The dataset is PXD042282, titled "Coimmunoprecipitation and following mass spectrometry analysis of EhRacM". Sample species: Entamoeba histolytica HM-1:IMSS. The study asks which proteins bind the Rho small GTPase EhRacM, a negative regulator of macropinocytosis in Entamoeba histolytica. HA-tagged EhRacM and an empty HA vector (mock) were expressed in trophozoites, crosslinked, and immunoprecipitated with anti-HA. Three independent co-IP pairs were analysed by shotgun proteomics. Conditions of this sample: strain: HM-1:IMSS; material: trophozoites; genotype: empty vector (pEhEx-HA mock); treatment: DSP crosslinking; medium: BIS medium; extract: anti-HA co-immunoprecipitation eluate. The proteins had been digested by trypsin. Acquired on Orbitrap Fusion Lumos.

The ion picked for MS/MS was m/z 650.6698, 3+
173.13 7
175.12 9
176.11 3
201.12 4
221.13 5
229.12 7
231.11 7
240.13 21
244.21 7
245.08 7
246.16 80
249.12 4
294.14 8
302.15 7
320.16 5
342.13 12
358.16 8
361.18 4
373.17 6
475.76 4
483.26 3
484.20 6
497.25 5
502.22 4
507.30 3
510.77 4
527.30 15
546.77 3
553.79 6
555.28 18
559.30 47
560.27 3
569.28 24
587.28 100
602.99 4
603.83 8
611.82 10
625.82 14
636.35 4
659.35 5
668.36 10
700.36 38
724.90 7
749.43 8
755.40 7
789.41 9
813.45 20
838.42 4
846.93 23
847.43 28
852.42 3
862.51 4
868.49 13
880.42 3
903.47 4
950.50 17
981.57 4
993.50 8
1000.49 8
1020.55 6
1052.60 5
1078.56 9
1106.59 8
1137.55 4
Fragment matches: y1 +R = 175.12, y2 +A = 246.16, y3 +D = 361.18, y5 +PE = 587.28, y5²⁺ = 294.14, y6 +I = 700.36, y7 +L = 813.45, y8 +H = 950.50, y8²⁺ = 475.76, y9 +Q = 1078.56, y10²⁺ +K = 603.83, y11²⁺ +E = 668.36, y12²⁺ +I = 724.90, y13²⁺ +E = 789.41, y14²⁺ +D = 846.93, y15²⁺ +L = 903.47, b4 = 373.17, b5 +E = 502.22, b9 = 1000.49, b10 +H = 1137.55, b10²⁺ = 569.28, b11²⁺ +L = 625.82, y11-H2O²⁺ = 659.35, y14-NH3²⁺ = 838.42, b3-H2O = 240.13, b5-H2O = 484.20, b10-H2O²⁺ = 560.27, internal SL-CO = 173.13, internal SL = 201.12, internal LD = 229.12, internal DE = 245.08, internal PED = 342.13, internal LDE = 358.16, internal KQHL = 507.30, y14²⁺+i = 847.43
Possible identities:
1) GSLDEIEKQHLIPEDAR - secure
Modifications: none | Elemental formula: C83H136N24O30 | Explained intensity: 70% | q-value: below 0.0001 | Measured neutral mass: 1948.988 Da | Order not fixed by the main ion series: G1-S2, P13-E14